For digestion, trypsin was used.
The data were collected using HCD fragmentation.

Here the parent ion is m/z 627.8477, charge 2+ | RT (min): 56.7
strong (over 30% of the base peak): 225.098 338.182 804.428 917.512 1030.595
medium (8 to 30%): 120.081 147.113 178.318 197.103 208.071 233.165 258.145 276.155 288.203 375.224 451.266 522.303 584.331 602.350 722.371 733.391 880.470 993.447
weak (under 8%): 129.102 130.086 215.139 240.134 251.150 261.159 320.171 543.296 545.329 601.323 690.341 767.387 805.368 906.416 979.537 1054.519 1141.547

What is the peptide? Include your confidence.
SHLLAMGGLVEK 99%

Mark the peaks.
129.10  y1-H2O
130.09  y1-NH3
147.11  y1
197.10  a2
225.10  b2
251.15  int(HL)
258.15  y2-H2O
276.16  y2
320.17  b3-H2O
338.18  b3
375.22  y3
451.27  b4
522.30  b5
545.33  y5
584.33  y11^2+
602.35  y6
733.39  y7
767.39  b8
804.43  y8
880.47  b9
917.51  y9
979.54  b10
1030.60  y10
Probable second peptide in the scan: LFSTDSEADLR (2+), giving b2 261.16, y2 288.20, y6 690.34, y7 805.37, y8 906.42, y9 993.45